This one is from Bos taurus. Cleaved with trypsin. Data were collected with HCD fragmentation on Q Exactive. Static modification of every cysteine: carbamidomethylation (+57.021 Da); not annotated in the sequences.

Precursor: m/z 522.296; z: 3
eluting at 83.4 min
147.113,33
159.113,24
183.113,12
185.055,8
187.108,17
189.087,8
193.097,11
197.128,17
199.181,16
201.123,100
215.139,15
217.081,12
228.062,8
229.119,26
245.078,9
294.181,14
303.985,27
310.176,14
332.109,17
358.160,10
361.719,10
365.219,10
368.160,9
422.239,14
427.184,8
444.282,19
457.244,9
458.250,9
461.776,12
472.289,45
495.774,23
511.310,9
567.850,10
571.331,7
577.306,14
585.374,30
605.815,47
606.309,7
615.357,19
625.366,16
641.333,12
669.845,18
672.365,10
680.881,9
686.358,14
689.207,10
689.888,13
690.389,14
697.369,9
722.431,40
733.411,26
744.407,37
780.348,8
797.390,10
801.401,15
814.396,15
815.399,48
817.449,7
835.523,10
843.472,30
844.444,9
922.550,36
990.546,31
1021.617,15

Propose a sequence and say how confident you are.
VSEDLVSIHLPLSR
Estimated confidence: 0.99
Other possibilities: none in contention

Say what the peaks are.
159.113: a2, 187.108: b2, 332.109: int(SED), 358.160: int(EDL), 361.719: y6 2+, 461.776: y8 2+, 472.289: y4, 511.310: y9 2+, 567.850: y10 2+, 585.374: y5, 625.366: y11 2+, 680.881: y12-H2O 2+, 689.888: y12 2+, 690.389: y12 2+ 13C, 722.431: y6, 733.411: y13 2+, 835.523: y7, 922.550: y8, 1021.617: y9

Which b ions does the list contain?
b2.

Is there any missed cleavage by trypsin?
Zero.